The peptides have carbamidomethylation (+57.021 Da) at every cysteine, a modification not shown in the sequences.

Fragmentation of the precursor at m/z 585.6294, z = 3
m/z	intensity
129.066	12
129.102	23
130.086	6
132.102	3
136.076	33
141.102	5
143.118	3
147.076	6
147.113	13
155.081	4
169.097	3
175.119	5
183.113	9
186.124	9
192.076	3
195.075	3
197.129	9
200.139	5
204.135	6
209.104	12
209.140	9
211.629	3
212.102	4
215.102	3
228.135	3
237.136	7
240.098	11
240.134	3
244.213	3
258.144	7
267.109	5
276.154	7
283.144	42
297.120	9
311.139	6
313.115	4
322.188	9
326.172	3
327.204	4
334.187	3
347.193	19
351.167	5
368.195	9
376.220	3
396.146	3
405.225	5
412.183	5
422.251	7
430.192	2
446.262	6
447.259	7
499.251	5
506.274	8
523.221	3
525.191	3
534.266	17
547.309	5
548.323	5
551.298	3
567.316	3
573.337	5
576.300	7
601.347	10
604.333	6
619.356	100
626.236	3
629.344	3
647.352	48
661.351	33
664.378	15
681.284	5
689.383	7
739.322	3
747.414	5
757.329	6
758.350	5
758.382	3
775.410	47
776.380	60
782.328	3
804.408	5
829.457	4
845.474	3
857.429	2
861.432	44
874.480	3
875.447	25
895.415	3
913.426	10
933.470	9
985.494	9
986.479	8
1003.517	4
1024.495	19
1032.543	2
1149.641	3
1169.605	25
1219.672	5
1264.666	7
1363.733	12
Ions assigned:
147.113  y1 +K
204.135  y2 +G
689.383  b6
551.298  b9 2+ +KHF
1264.666  b10 +Y
661.351  b11 2+ +G
776.380  b13 2+ +DD
129.102  y1-H2O
130.086  y1-NH3
186.124  y2-H2O
804.408  y14-H2O 2+
136.076  Y immonium
Leading candidate: EIVSIFKHFYGDDGK
Chance of being right: 45%
Precursor neutral mass: 1753.866 Da

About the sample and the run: The biological material was derived from Mus musculus. Experimental condition: strain: NOD; material: pancreatic islets. Digestion enzyme: trypsin. Spectra from timsTOF. Note that fragments of known charge are reported as if singly charged.